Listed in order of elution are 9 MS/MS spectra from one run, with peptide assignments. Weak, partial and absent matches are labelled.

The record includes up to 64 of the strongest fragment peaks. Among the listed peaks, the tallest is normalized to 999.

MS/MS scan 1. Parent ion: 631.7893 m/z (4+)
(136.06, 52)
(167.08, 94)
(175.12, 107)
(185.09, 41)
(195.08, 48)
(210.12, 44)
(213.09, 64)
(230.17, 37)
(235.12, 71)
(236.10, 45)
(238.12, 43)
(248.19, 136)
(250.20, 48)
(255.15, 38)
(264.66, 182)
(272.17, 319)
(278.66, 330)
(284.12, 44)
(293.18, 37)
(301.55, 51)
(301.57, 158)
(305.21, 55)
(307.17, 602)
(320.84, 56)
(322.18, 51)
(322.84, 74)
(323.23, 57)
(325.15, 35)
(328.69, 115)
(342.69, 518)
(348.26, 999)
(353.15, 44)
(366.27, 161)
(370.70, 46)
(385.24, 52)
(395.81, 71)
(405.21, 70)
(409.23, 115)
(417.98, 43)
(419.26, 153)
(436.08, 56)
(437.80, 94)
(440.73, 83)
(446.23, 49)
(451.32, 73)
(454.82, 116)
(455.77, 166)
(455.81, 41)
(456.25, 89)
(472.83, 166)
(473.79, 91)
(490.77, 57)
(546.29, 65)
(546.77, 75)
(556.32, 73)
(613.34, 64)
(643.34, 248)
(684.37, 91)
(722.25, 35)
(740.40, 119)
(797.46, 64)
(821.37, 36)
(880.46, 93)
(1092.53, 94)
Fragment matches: 175.12 is y1; 272.17 is y2; 409.23 is y3; 546.29 is y4; 643.34 is y5; 322.18 is y5^2; 740.40 is y6; 370.70 is y6^2; 419.26 is b2; 556.32 is b3; 278.66 is b3^2; 613.34 is b4; 307.17 is b4^2; 684.37 is b5; 342.69 is b5^2; 797.46 is b6; 456.25 is b7^2; 255.15 is y2-17; 405.21 is y7-98^2; 880.46 is y8-98; 440.73 is y8-98^2; 1092.53 is y10-98; 546.77 is y10-98^2; 490.77 is b8-98^2; 167.08 is internal PS-18; 185.09 is internal PS; 213.09 is internal PD; 235.12 is internal PH; 284.12 is internal APD; 305.21 is cleaved tag
Suggested sequence: [TMTpro]-GGHGAINS[Phospho]PSAPDAS[Phospho]PPHHPR as its M+1 isotope
Confidence: very high
Theoretical neutral mass: 2522.1178 Da; Protein: non-specific serine/threonine protein kinase (Lmtk3, A0A3B2WCD2)

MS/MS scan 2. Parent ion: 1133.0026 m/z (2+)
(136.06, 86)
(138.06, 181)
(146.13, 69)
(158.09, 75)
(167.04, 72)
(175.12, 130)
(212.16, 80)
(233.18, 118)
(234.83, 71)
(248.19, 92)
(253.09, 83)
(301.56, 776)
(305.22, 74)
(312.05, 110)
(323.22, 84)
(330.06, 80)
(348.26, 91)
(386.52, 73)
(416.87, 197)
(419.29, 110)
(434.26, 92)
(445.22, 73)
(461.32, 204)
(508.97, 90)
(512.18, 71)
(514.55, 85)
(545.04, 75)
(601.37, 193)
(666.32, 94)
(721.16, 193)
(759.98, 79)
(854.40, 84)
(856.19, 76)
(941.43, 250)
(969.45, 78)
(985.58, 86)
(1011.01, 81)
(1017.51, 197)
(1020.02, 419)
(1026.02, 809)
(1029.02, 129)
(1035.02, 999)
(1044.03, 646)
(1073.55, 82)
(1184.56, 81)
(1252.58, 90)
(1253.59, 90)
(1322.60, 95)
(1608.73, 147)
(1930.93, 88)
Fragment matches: 175.12 is y1; 666.32 is y6; 854.40 is y8; 941.43 is y9; 461.32 is b1; 158.09 is y1-17; 1252.58 is y12-98; 601.37 is b3-98; 305.22 is cleaved tag; 1253.59 is y12-98 M+1
Suggested sequence: [TMTpro]-RAS[Phospho]QSS[Phospho]LESSTGPSYSR as its M+1 isotope
Confidence: low
Lower-ranked matches: [TMTpro]-RASQS[Phospho]S[Phospho]LESSTGPSYSR as its M+1 isotope [very low]; [TMTpro]-RAS[Phospho]QS[Phospho]SLESSTGPSYSR as its M+1 isotope [very low]
Same sequence; the site is what is uncertain.
Protein: Regulating synaptic membrane exocytosis protein 2 (Rims2, Q9EQZ7)

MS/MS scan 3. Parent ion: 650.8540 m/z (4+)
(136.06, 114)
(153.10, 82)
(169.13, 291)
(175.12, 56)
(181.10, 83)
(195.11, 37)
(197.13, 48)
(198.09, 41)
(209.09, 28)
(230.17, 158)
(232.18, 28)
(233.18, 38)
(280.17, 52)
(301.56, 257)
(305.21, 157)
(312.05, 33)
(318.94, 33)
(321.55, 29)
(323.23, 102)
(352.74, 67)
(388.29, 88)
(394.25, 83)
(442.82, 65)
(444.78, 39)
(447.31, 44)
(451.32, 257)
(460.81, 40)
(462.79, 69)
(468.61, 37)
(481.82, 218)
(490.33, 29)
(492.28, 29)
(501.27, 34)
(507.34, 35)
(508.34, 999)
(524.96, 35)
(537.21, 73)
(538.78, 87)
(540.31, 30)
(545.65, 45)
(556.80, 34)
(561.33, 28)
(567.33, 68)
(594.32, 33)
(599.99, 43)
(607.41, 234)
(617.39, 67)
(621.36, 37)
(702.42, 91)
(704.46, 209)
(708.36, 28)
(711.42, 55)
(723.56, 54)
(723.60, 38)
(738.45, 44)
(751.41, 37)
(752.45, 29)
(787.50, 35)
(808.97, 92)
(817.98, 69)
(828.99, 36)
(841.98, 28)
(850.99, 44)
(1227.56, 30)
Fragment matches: 451.32 is y1; 508.34 is y2; 607.41 is y3; 704.46 is y4; 352.74 is y4^2; 447.31 is b2^2; 751.41 is b7^2; 501.27 is b7^3; 490.33 is y2-18; 787.50 is y5-98; 394.25 is y5-98^2; 481.82 is b3-98^2; 702.42 is b7-98^2; 808.97 is b9-98^2; 169.13 is internal PV-28; 197.13 is internal PV; 305.21 is cleaved tag
Suggested sequence: [TMTpro]-K[TMTpro]RS[Phospho]PTENVNT[Phospho]PVGK[TMTpro] as its M+1 isotope
Confidence: high
Theoretical neutral mass: 2598.3754 Da; Protein: MAP kinase-activating death domain protein (Madd, Q80U28)

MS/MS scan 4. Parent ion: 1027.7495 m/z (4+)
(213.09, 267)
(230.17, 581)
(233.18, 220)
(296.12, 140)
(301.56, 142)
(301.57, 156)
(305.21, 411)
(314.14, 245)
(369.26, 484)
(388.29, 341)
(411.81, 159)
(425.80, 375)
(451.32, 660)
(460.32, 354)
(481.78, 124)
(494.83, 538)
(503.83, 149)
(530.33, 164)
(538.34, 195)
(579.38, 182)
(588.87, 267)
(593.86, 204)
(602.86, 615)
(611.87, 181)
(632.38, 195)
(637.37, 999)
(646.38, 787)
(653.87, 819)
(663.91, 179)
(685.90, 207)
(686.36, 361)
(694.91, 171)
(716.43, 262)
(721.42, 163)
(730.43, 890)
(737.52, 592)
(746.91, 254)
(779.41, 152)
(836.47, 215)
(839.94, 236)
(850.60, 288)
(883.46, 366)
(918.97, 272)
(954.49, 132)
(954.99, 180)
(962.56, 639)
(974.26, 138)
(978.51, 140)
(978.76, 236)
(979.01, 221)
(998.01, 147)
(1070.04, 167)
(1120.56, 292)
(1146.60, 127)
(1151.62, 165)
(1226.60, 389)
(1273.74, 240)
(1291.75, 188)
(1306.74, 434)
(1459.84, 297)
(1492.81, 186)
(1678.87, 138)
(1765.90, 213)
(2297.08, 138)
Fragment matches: 451.32 is y1; 579.38 is y2; 962.56 is y6; 481.78 is y6^2; 1306.74 is y9; 653.87 is y9^2; 1492.81 is y11; 746.91 is y11^2; 1678.87 is y13; 839.94 is y13^2; 1765.90 is y14; 883.46 is y14^2; 918.97 is y15^2; 954.49 is y16^2; 998.01 is y17^2; 1070.04 is y19^2; 1120.56 is y20^2; 1226.60 is y22^2; 737.52 is b1; 369.26 is b1^2; 850.60 is b2; 425.80 is b2^2; 460.32 is b3-98^2; 503.83 is b4-98^2; 611.87 is b6-98^2; 779.41 is b9-98^2; 213.09 is internal PD; 296.12 is internal PDT-18; 314.14 is internal PDT; 305.21 is cleaved tag; 954.99 is y16^2 M+1
Suggested sequence: [TMTpro]-K[TMTpro]LS[Phospho]SSES[Phospho]PAPDTGSSAASGEADTSRPGTQQK[TMTpro] as its M+1 isotope
Confidence: moderate
Lower-ranked matches: [TMTpro]-K[TMTpro]LSS[Phospho]SES[Phospho]PAPDTGSSAASGEADTSRPGTQQK[TMTpro] as its M+1 isotope [very low]
Same sequence; the site is what is uncertain.
Protein: Kinesin-like protein KIF21A (Kif21a, Q9QXL2)

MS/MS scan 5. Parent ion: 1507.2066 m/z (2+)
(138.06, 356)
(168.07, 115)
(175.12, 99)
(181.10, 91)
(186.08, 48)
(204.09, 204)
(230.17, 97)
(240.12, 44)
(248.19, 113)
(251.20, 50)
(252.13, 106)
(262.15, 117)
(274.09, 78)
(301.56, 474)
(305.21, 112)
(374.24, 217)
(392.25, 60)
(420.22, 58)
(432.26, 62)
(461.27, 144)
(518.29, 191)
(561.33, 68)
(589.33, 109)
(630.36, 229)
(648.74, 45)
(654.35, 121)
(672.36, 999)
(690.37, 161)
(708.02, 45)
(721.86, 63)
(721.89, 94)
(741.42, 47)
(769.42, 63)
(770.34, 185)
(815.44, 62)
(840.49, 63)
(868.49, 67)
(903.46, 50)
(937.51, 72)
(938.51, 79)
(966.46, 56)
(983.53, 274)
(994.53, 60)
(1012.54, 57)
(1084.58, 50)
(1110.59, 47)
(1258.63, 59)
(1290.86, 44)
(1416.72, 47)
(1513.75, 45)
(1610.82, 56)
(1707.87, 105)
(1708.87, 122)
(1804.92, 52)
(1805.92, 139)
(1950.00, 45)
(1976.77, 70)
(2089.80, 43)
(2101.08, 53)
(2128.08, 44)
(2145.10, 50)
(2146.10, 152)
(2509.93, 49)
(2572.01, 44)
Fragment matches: 175.12 is y1; 262.15 is y2; 432.26 is y4; 630.36 is y6; 815.44 is y8; 983.53 is y10; 1084.58 is y11; 1258.63 is y13; 1416.72 is y15; 1513.75 is y16; 1610.82 is y17; 1707.87 is y18; 1804.92 is y19; 2145.10 is y23; 392.25 is b1; 2128.08 is y23-17; 461.27 is b2-98; 518.29 is b3-98; 589.33 is b4-98; 770.34 is b5-98; 966.46 is b7-98; 252.13 is internal GPP; 305.21 is cleaved tag; 1708.87 is y18 M+1; 1805.92 is y19 M+1; 2146.10 is y23 M+1
Suggested sequence: [TMTpro]-SS[Phospho]GAT[Phospho]PVSGPPPPSASSTPAGQPTAVSR as its M+1 isotope
Confidence: moderate
Lower-ranked matches: [TMTpro]-S[Phospho]SGAT[Phospho]PVSGPPPPSASSTPAGQPTAVSR as its M+1 isotope [very low]; [TMTpro]-SS[Phospho]GATPVS[Phospho]GPPPPSASSTPAGQPTAVSR as its M+1 isotope [very low]
Same sequence; the site is what is uncertain.
Protein: SRC kinase signaling inhibitor 1 (Srcin1, Q9QWI6)

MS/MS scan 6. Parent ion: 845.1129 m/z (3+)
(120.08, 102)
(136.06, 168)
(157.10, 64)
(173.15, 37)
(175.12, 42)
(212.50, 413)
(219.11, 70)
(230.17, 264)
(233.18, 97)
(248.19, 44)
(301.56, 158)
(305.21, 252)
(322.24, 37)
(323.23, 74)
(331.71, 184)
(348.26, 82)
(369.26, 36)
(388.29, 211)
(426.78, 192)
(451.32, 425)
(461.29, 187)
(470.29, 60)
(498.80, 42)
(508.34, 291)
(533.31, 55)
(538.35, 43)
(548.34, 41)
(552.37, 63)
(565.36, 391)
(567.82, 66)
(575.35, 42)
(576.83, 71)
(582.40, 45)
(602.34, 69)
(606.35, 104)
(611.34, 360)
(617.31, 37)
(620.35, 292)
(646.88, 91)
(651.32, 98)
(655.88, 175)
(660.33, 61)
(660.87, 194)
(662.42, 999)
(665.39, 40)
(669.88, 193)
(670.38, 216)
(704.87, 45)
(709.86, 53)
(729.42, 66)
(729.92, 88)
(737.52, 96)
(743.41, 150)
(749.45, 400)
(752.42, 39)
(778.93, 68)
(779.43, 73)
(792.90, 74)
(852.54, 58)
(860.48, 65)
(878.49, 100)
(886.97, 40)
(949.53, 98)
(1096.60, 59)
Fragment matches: 451.32 is y1; 508.34 is y2; 565.36 is y3; 662.42 is y4; 331.71 is y4^2; 749.45 is y5; 878.49 is y6; 949.53 is y7; 1096.60 is y8; 737.52 is b1; 369.26 is b1^2; 852.54 is b2; 426.78 is b2^2; 470.29 is b3^2; 498.80 is b4^2; 548.34 is y3-17; 860.48 is y6-18; 461.29 is b3-18^2; 533.31 is b5-98^2; 576.83 is b6-98^2; 620.35 is b7-98^2; 660.33 is b7-18^2; 669.88 is b8-98^2; 709.86 is b8-18^2; 743.41 is b9-98^2; 778.93 is b10-98^2; 886.97 is b12-98^2; 219.11 is internal FA; 120.08 is F immonium; 305.21 is cleaved tag; 670.38 is b8-98^2 M+1; 779.43 is b10-98^2 M+1
Suggested sequence: [TMTpro]-K[TMTpro]DSGS[Phospho]SSVFAESPGGK[TMTpro] as its M+1 isotope
Confidence: moderate
Lower-ranked matches: [TMTpro]-K[TMTpro]DS[Phospho]GSSSVFAESPGGK[TMTpro] as its M+1 isotope [very low]; [TMTpro]-K[TMTpro]DSGSS[Phospho]SVFAESPGGK[TMTpro] as its M+1 isotope [very low]
Same sequence; the site is what is uncertain.
Protein: SRC kinase signaling inhibitor 1 (Srcin1, Q9QWI6)

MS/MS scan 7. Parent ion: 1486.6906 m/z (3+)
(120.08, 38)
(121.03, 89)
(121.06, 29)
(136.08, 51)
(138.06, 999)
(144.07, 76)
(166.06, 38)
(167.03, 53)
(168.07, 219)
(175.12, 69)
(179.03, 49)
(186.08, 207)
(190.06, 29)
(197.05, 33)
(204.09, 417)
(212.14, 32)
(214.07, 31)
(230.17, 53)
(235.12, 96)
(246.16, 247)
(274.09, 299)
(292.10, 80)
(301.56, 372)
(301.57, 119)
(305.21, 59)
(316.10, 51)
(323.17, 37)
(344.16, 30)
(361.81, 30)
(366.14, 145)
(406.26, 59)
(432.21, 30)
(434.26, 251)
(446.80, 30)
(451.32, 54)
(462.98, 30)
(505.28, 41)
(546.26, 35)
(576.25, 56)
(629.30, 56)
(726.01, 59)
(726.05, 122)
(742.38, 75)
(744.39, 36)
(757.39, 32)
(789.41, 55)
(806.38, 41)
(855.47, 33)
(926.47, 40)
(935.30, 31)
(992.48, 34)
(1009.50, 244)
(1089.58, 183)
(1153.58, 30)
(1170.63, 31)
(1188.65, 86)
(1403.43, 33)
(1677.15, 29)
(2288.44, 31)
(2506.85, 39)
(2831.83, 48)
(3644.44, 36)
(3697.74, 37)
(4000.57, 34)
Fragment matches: 175.12 is y1; 246.16 is y2; 546.26 is y5; 806.38 is y7; 1153.58 is y10; 434.26 is b1; 789.41 is b5; 926.47 is b6; 344.16 is y3-17; 629.30 is y6-64; 742.38 is y7-64; 855.47 is y8-64; 1089.58 is y10-64; 1188.65 is y11-64; 1009.50 is b7-98; 406.26 is a1; 136.08 is Y immonium; 305.21 is cleaved tag
Suggested sequence: [TMTpro]-EPSGNHT[Phospho]PPQLS[Phospho]PSLSQSTYTTGGSLDVPHIIM[Oxidation]QGDAR as its M+2 isotope
Confidence: very low
Lower-ranked matches: [TMTpro]-EPSGNHT[Phospho]PPQLSPSLSQSTYTTGGS[Phospho]LDVPHIIM[Oxidation]QGDAR as its M+2 isotope [very low]; [TMTpro]-EPSGNHT[Phospho]PPQLSPSLSQS[Phospho]TYTTGGSLDVPHIIM[Oxidation]QGDAR as its M+2 isotope [very low]
Same sequence; the site is what is uncertain.

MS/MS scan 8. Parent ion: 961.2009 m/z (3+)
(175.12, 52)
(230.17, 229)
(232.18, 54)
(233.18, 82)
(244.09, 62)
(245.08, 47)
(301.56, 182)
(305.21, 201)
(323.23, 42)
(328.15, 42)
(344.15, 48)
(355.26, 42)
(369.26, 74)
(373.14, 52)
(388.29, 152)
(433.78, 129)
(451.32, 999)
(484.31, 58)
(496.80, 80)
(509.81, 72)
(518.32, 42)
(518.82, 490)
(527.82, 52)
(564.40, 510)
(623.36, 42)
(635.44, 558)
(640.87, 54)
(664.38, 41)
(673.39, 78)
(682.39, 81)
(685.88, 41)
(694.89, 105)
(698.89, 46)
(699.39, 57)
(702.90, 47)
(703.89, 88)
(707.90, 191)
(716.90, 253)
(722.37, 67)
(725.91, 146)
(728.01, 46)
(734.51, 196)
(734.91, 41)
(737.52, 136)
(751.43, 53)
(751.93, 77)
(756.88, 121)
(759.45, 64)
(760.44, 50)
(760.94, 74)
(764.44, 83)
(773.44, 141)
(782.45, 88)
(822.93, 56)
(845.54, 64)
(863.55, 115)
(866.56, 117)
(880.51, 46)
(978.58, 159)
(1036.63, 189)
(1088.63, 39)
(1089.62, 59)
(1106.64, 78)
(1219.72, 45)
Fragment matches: 451.32 is y1; 564.40 is y2; 635.44 is y3; 734.51 is y4; 863.55 is y5; 978.58 is y6; 1106.64 is y7; 1219.72 is y8; 737.52 is b1; 369.26 is b1^2; 866.56 is b2; 433.78 is b2^2; 484.31 is b3^2; 845.54 is y5-18; 1088.63 is y7-18; 1089.62 is y7-17; 1036.63 is b4-98; 518.82 is b4-98^2; 682.39 is b7-98^2; 722.37 is b7-18^2; 725.91 is b8-98^2; 782.45 is b9-98^2; 244.09 is internal QD; 245.08 is internal DE; 328.15 is internal PET; 344.15 is internal DEV; 373.14 is internal QDE; 305.21 is cleaved tag
Suggested sequence: [TMTpro]-K[TMTpro]ETS[Phospho]PETSLIQDEVALK[TMTpro] as its M+1 isotope
Confidence: moderate
Lower-ranked matches: [TMTpro]-K[TMTpro]ETSPET[Phospho]SLIQDEVALK[TMTpro] as its M+1 isotope [very low]
Same sequence; the site is what is uncertain.
Protein: Microtubule-associated protein 2 (Map2, P20357)

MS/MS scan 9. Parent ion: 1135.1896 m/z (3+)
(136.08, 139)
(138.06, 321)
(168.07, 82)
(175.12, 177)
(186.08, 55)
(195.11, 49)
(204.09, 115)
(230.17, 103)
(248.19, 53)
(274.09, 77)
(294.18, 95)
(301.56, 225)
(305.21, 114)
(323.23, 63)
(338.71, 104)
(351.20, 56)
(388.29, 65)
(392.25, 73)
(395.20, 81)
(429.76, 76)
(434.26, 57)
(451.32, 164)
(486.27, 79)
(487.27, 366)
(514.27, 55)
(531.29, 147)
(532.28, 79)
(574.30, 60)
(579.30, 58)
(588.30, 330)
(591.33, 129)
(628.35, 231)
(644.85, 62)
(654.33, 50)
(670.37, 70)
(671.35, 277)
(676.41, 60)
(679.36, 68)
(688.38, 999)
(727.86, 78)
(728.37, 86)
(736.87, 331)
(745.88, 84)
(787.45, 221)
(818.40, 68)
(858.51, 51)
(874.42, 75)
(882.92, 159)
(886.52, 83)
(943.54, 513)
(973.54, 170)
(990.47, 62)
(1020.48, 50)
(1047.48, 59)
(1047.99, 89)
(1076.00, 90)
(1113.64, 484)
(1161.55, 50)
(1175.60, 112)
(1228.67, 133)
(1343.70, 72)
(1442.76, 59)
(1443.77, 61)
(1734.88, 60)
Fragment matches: 175.12 is y1; 395.20 is y3; 591.33 is y5; 688.38 is y6; 787.45 is y7; 886.52 is y8; 943.54 is y9; 1113.64 is y11; 1228.67 is y12; 1343.70 is y13; 1442.76 is y14; 392.25 is b1; 676.41 is b3; 338.71 is b3^2; 574.30 is y5-17; 671.35 is y6-17; 858.51 is b5-98; 429.76 is b5-98^2; 973.54 is b6-98; 487.27 is b6-98^2; 1175.60 is b8-98; 588.30 is b8-98^2; 644.85 is b9-98^2; 745.88 is b11-98^2; 195.11 is internal PP; 294.18 is internal VPP; 351.20 is internal PPVG; 514.27 is internal PPVGY; 136.08 is Y immonium; 305.21 is cleaved tag; 1443.77 is y14 M+1
Suggested sequence: [TMTpro]-SQRIS[Phospho]DSDISDY[Phospho]EVDDGIGVVPPVGYR as its M+1 isotope
Confidence: moderate
Lower-ranked matches: [TMTpro]-SQRIS[Phospho]DSDIS[Phospho]DYEVDDGIGVVPPVGYR as its M+1 isotope [very low]
Same sequence; the site is what is uncertain.
Protein: Regulating synaptic membrane exocytosis protein 1 (Rims1, Q99NE5)

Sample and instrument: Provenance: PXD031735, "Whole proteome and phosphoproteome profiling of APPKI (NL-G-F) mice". Sampled organism(s): Mus musculus. Experimental condition: material: brain. The peptides result from digestion with trypsin. Spectra from Q Exactive HF, fragmentation method HCD.